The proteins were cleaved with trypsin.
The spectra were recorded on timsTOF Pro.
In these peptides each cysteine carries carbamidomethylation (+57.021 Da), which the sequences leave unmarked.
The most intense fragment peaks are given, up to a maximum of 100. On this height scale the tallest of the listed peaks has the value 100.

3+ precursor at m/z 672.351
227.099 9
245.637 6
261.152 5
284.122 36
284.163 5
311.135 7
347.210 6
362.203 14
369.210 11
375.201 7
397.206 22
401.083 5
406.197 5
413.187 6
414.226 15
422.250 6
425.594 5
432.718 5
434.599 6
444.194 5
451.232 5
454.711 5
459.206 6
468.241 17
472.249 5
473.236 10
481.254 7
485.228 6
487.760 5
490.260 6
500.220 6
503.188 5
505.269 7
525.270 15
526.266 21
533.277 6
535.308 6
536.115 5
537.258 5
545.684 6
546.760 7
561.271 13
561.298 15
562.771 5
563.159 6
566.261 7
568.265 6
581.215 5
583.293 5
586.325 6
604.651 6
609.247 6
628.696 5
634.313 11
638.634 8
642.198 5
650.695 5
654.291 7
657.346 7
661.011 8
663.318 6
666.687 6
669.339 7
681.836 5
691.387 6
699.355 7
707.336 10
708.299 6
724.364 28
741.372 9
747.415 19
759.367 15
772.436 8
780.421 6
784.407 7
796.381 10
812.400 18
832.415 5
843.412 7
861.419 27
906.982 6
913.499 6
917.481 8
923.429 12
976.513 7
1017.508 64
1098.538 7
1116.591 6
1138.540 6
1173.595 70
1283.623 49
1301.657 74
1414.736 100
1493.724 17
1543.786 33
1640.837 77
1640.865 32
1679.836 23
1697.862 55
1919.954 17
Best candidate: GFIGPEIQGVGVHYAQTNK
Match confidence: 99%
Mods: none | Elemental formula: C91H139N25O27 | Calculated monoisotopic mass: 2014.0272 Da | Share of listed intensity explained: 56% | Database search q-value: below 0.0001 | Measured neutral mass: 2014.031 Da
Peak assignments: 1414.736 [y13]; 1640.837 [y15]; 1301.657 [y12]; 1173.595 [y11]; 1017.508 [y9]; 1697.862 [y16]; 284.122 [GPE internal]; 1543.786 [y14]; 724.364 [y6]; 861.419 [y7]; 1679.836 [y16-H2O]; 397.206 [IGPE internal]; 812.400 [y15-NH3²⁺]; 468.241 [PEIQ internal]; 525.270 [PEIQG internal]; 561.298 [y5]; 362.203 [y3]; 707.336 [y6-NH3]; 473.236 [y4-NH3]; 843.412 [y7-H2O]; 699.355 [y13-NH3²⁺]; 375.201 [b4]; 245.637 [y4²⁺]; 1116.591 [y10]; 347.210 [a4]; 490.260 [y4]; 583.293 [b6-H2O]; 472.249 [b5]; 261.152 [y2]